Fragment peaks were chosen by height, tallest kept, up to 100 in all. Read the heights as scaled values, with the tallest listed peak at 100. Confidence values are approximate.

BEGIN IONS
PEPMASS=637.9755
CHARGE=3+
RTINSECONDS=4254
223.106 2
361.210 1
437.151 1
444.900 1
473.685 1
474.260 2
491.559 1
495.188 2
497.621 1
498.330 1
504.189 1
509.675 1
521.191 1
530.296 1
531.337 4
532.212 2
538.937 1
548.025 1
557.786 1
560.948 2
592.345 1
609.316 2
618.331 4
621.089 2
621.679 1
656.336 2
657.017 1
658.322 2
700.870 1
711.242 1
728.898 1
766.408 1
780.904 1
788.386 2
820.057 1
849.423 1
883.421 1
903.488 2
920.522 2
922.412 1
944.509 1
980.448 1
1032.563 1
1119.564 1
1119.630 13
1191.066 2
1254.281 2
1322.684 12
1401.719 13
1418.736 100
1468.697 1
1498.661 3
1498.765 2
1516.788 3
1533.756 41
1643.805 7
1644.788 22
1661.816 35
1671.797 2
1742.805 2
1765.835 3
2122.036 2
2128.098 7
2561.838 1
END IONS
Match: SYQDPSN[Deamidated]AQFLESIRR
Assignment confidence: likely, 70%
Peak identities:
ion	m/z
y12+	1418.736
y13+	1533.756
y14+	1661.816
y14-NH3+	1644.788
y9+	1119.630
y12-NH3+	1401.719
y14-H2O+	1643.805
y4+	531.337
a2+	223.106
y7+	920.522
y7-NH3+	903.488
y10-NH3++	609.316
y12-H2O++	700.870

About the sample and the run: Organism of origin: Homo sapiens. Sample details: material: esophageal biopsy. Digestion: trypsin. For these measurements the instrument was timsTOF Pro 2.